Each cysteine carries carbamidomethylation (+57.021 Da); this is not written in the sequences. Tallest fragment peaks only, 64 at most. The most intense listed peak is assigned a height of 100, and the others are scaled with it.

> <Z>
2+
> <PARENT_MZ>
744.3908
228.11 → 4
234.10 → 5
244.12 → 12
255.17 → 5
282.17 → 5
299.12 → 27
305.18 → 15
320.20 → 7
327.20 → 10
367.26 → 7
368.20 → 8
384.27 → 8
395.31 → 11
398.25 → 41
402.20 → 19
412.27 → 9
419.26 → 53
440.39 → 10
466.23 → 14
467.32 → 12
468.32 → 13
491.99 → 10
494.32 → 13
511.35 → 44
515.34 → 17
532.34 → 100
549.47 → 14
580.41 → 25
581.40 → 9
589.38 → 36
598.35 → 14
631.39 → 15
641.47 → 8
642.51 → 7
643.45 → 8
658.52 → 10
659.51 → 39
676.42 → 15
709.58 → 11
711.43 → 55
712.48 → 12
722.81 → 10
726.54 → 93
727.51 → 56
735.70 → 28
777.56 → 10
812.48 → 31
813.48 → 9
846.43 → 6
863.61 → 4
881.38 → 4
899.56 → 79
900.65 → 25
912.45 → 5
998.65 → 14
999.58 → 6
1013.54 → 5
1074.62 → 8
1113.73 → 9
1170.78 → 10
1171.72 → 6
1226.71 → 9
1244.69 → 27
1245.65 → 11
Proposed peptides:
1) GIFGDVSTPAEGIPK - 99%
Elemental formula: C67H106N16O22
Precursor error: +0.2 ppm
Explained intensity: 37%
Bond coverage: 9 of 14
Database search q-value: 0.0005
Source protein: Penicillin-binding protein 3 (pbpC, A0A0H3KGQ6)
Taxon: Staphylococcus aureus
Measured neutral mass: 1486.767 Da
Order not shown by the fragments: G1-I2, P9-E11, G12-I13, P14-K15
Assigned peaks:
y2 244.12
b6 589.38
y13^2 659.51
b7 676.42
y7 711.43
y7 13C 712.48
precursor-H2O^2 735.70
b8 777.56
y8 812.48
y8 13C 813.48
a9 846.43
y9 899.56
y9 13C 900.65
y10 998.65
y10 13C 999.58
b11 1074.62
y11 1113.73
y12 1170.78
y12 13C 1171.72
b13-H2O 1226.71
b13 1244.69
b13 13C 1245.65

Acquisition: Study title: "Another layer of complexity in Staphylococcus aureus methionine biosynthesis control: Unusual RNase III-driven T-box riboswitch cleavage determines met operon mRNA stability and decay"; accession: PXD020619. The sample was prepared from Staphylococcus aureus subsp. aureus str. Newman. The sample: strain: Newman; material: cells; medium: chemically defined medium without methionine; treatment: methionine addition after methionine deprivation; dose: 10 mM methionine. Digestion protease: trypsin. MS2 resolution: low (0.5 m/z tolerance).